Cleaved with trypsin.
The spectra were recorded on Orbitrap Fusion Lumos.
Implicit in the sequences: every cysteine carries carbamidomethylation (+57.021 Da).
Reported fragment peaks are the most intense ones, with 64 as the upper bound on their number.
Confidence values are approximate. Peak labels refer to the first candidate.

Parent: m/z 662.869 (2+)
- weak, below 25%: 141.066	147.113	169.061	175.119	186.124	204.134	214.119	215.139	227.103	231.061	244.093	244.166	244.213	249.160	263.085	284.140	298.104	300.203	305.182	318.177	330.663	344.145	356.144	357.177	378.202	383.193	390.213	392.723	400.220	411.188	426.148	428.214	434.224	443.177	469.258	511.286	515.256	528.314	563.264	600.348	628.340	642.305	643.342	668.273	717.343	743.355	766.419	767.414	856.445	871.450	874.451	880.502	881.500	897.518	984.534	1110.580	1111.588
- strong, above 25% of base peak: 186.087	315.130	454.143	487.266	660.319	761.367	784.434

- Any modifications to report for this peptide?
  No, nothing to report.

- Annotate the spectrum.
  147.11 y1 +K; 204.13 y2 +G; 390.21 y3 +W; 487.27 y4 +P; 600.35 y5 +L; 784.43 y7 +PS; 392.72 y7^2+; 897.52 y8 +L; 186.09 b2 +AN; 315.13 b3 +E; 428.21 b4 +I; 186.12 y2-H2O; 469.26 y4-H2O; 766.42 y7-H2O; 767.41 y7-NH3; 169.06 b2-NH3; 298.10 b3-NH3; 411.19 b4-NH3; 400.22 a4; 357.18 int. NEI

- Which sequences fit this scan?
  ANEILPSLPWGK [very strong]

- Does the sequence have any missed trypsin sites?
  Missed sites: 0.